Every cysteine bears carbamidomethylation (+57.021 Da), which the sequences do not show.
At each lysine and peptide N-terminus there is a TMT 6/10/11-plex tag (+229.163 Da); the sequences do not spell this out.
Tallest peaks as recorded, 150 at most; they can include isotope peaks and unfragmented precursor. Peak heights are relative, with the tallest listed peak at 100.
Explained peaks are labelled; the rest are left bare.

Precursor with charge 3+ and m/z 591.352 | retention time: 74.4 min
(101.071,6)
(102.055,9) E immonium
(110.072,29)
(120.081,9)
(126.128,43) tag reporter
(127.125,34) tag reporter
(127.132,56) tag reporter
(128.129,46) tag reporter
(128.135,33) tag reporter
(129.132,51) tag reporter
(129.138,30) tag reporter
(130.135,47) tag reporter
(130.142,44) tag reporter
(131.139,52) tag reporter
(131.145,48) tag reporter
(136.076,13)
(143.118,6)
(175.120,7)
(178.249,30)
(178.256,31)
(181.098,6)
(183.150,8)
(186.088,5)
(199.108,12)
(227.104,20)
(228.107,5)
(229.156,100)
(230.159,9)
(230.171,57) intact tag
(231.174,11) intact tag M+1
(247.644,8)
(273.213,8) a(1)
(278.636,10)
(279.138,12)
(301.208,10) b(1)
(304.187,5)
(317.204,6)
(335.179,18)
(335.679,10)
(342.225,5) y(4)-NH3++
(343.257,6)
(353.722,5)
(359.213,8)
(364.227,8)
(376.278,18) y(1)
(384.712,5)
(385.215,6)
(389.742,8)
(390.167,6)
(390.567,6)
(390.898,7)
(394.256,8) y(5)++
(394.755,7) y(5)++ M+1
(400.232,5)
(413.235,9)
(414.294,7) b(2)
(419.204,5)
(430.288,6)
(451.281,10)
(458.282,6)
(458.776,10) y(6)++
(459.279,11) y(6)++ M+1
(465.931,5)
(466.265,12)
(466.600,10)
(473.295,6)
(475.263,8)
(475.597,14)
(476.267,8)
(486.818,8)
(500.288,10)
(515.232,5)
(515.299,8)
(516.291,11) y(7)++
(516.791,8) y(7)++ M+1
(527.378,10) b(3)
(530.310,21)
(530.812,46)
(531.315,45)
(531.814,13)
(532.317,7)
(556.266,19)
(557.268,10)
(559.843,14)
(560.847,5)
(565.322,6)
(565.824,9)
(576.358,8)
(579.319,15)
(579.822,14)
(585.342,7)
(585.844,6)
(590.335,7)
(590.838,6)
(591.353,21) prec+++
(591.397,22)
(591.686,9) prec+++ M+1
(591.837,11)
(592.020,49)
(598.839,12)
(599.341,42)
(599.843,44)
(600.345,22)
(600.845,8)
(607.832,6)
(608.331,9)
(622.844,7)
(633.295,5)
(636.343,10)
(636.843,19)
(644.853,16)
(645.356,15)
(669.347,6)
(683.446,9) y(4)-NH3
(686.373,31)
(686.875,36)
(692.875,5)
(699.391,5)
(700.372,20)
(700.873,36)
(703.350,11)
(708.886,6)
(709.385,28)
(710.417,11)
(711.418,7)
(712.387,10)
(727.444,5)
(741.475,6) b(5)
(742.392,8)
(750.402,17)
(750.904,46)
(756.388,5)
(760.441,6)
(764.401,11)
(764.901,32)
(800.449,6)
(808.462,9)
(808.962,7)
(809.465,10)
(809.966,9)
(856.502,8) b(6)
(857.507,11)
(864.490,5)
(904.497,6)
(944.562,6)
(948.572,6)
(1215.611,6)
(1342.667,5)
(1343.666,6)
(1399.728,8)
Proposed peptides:
1. ALLVDDESPARK [fairly high]
PTMs: only the fixed ones; Chemical formula: C72[13C]8H136N18[15N]2O24; Matched intensity: 32%; Protein match: Stage 0 sporulation protein A homolog (Dhaf_4408, B8FVL1); Protein's organism: Desulfitobacterium hafniense; Neutral mass: 1771.034 Da

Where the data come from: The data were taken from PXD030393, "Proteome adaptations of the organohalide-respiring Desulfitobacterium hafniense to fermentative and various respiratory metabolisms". The sample material stems from Desulfitobacterium hafniense DCB-2. The protein sample was treated with trypsin for digestion. Instrument = Orbitrap Fusion Lumos; fragmentation = HCD.